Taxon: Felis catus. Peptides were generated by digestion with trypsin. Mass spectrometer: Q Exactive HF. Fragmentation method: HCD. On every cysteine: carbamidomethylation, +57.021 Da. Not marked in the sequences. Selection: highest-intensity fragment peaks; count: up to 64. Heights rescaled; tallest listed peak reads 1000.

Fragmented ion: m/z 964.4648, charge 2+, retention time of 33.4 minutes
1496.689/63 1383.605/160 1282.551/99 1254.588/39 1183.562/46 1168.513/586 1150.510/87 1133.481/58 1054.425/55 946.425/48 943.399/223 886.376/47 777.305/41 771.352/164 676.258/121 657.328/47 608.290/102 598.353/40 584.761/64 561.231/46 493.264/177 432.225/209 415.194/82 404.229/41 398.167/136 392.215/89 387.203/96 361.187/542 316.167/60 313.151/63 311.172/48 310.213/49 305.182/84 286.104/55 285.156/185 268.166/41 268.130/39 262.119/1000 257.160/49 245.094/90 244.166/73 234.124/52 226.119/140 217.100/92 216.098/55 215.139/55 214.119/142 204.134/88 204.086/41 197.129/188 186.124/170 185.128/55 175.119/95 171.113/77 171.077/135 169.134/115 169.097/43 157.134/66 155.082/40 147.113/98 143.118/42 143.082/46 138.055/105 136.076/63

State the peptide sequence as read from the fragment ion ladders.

Precursor (2+) at m/z 964.4648: neutral mass 1926.915 Da.

y fragments, read from the C-terminus, starting with one water and one proton (19.018):
y1 147.113: +128.095 = K
y2 204.134: +57.021 = G
y3 305.182: +101.048 = T
y4 392.215: +87.033 = S
y5 493.264: +101.049 = T
y6 608.290: +115.026 = D
y7 771.352: +163.062 = Y
y8 886.376: +115.024 = D
y9 943.399: +57.023 = G
y11 1168.513: +225.114 = a gap that may be P + Q (this step gives no order)
y12 1282.551: +114.038 = N
y13 1383.605: +101.054 = T
y14 1496.689: +113.084 = L/I
Last y ion to MH+: 431.23 = an unread stretch

b fragments, read from the N-terminus, starting with one proton (1.007):
b2 262.119: +261.112 = a gap that may be F + N (this step gives no order)
b3 361.187: +99.068 = V
b4 432.225: +71.038 = A

Result: [gap 261.112]VALTN[gap 225.114]GDYDTSTGK, incomplete where a mass is shown. Read L as L or I.

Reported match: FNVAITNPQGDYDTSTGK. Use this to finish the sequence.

261.112: FN, 261.111 by calculation
225.114: PQ, 225.111 by calculation
Total: 1926.896 Da calculated, 1926.915 Da from the precursor.

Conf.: 99%
Interpreted peaks: 147.113 [y1+ +K], 204.134 [y2+ +G], 305.182 [y3+ +T], 392.215 [y4+ +S], 493.264 [y5+ +T], 608.290 [y6+ +D], 771.352 [y7+ +Y], 886.376 [y8+ +D], 943.399 [y9+ +G], 1168.513 [y11+ +PQ], 584.761 [y11++], 1282.551 [y12+ +N], 1383.605 [y13+ +T], 1496.689 [y14+ +I], 262.119 [b2+ +FN], 361.187 [b3+ +V], 432.225 [b4+ +A], 186.124 [y2-H2O+], 1054.425 [y10-NH3+], 1150.510 [y11-H2O+], 245.094 [b2-NH3+], 415.194 [b4-NH3+], 234.124 [a2+], 404.229 [a4+], 143.118 [int. VA-CO], 157.134 [int. AI-CO], 171.113 [int. VA], 185.128 [int. AI], 197.129 [int. IT-H2O], 214.119 [int. NV], 215.139 [int. IT], 216.098 [int. TN], 226.119 [int. PQ], 285.156 [int. NVA], 313.151 [int. TNP], 398.167 [int. PQGD], 561.231 [int. PQGDY], 676.258 [int. PQGDYD], 136.076 [Imm-Y]